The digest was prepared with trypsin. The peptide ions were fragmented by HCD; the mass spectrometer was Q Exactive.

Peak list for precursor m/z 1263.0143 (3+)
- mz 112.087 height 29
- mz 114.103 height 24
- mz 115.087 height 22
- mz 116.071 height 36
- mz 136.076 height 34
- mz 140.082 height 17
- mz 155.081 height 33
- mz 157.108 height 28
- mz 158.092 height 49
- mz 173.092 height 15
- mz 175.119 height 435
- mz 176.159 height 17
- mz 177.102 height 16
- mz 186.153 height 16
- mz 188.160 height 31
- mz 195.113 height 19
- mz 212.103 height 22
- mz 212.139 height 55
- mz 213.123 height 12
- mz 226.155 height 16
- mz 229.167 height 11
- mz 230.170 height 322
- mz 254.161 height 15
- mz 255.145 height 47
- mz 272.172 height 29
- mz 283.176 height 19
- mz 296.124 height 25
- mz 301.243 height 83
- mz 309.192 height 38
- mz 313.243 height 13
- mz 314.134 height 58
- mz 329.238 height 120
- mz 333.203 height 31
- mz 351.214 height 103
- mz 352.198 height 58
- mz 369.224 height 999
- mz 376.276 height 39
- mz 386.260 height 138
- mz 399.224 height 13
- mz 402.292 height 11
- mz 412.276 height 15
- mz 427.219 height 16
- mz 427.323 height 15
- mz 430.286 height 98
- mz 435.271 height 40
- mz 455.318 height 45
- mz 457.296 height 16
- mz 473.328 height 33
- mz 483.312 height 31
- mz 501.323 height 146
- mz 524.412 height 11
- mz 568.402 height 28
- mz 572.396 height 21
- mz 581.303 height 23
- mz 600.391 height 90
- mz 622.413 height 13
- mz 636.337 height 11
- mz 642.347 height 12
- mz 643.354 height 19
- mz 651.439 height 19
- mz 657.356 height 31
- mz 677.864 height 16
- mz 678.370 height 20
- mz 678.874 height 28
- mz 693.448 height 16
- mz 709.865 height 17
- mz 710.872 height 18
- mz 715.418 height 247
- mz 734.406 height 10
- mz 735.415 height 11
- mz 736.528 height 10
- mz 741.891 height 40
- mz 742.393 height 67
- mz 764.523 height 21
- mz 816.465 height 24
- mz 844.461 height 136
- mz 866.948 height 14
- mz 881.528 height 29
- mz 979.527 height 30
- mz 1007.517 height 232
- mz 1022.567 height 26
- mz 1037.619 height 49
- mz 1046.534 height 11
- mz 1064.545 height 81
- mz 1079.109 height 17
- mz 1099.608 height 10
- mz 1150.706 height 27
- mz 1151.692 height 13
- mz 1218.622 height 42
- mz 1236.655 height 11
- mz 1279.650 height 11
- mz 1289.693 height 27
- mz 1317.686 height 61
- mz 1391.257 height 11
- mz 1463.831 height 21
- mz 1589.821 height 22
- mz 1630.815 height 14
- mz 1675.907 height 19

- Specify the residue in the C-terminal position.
  The residue is arginine (R).

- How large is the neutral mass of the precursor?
  A neutral mass of 3786.021 Da follows from (m/z − 1.00728) × 3.

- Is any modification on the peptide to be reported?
  Yes. Modification entry: a TMT 6/10/11-plex tag on the N-terminus, deamidation on N5 and a TMT 6/10/11-plex tag on K17.

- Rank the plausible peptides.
  [TMT6plex]-VTAVN[Deamidated]EYGPGVPTDIPK[TMT6plex]PVLASDPLSEPDPPR
P(correct): 99%

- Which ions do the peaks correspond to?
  {"Imm-R-NH3": 112.087, "Imm-Y": 136.076, "internal GP": 155.081, "y1-H2O": 157.108, "y1-NH3": 158.092, "internal TA": 173.092, "y1": 175.119, "internal PP": 195.113, "internal GPG": 212.103, "cleaved tag": 230.170, "y2-H2O": 254.161, "y2-NH3": 255.145, "y2": 272.172, "internal PTD-H2O": 296.124, "a1": 301.243, "internal PTD": 314.134, "b1": 329.238, "y3-H2O": 351.214, "y3-NH3": 352.198, "y3": 369.224, "a2": 402.292, "b2-H2O": 412.276, "internal PTDI": 427.219, "internal PK[TMT6plex]-CO": 427.323, "b2": 430.286, "internal PK[TMT6plex]": 455.318, "a3": 473.328, "b3-H2O": 483.312, "b3": 501.323, "internal IPK[TMT6plex]": 568.402, "a4": 572.396, "y5": 581.303, "b4": 600.391, "internal PK[TMT6plex]PV": 651.439, "b5": 715.418, "internal PK[TMT6plex]PVL": 764.523, "a6": 816.465, "b6": 844.461, "internal PTDIPK[TMT6plex]": 881.528, "a7": 979.527, "b7": 1007.517, "y17++": 1022.567, "b8-H2O": 1046.534, "b8": 1064.545, "y18++": 1079.109, "b17++": 1099.608, "b10": 1218.622, "a11": 1289.693, "b11": 1317.686, "y15": 1589.821, "b14": 1630.815}